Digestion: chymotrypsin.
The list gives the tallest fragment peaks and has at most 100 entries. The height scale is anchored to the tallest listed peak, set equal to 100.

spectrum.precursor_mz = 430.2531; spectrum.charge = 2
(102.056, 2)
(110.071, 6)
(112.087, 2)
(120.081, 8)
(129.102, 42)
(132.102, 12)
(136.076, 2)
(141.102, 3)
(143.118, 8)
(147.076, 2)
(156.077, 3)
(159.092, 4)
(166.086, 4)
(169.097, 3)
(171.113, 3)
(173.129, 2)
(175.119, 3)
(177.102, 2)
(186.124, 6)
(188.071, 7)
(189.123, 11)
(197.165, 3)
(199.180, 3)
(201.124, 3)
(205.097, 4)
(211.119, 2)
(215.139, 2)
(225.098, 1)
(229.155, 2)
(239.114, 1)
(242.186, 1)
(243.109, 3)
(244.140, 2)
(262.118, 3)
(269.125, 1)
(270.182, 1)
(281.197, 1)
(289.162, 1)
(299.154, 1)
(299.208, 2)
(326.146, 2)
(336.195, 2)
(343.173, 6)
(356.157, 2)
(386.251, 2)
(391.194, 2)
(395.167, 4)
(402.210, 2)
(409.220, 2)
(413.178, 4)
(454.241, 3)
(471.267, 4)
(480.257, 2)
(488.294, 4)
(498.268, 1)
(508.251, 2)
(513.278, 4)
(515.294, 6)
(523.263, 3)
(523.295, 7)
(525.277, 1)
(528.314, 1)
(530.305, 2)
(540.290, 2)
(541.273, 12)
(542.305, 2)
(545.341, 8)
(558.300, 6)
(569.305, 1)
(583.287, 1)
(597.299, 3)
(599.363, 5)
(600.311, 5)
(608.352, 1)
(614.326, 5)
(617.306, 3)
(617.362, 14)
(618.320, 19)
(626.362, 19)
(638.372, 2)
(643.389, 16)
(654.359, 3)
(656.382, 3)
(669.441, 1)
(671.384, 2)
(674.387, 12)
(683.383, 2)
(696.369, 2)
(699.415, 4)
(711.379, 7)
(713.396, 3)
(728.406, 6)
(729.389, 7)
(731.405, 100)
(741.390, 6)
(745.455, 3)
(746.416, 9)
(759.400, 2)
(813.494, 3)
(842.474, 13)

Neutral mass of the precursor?
Evaluating 2 × (m/z − 1.00728) gives 858.492 Da.

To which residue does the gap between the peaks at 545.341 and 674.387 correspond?
The peaks are 129.046 apart, matching glutamate (E) with residue mass 129.043.

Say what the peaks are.
y1 +L	132.102
y2 +G	189.123
y5 +RSI	545.341
y6 +E	674.387
y7 +G	731.405
b2 +KG	186.124
b4 +ER	471.267
b5 +S	558.300
b6 +I	671.384
b6²⁺	336.195
b7 +G	728.406
y2-H2O	171.113
y5-NH3	528.314
y7-H2O	713.396
b2-NH3	169.097
b4-NH3	454.241
b5-H2O	540.290
b5-NH3	541.273
b6-NH3	654.359
b7-NH3	711.379
a5	530.305
a6	643.389
GER internal	343.173
imm. E	102.056
imm. R-NH3	112.087

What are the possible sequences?
#1 KGERSIGL (0.99)

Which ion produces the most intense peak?
What appears at m/z 731.405 is y7, namely the last 7 residues (GERSIGL), charge 1+.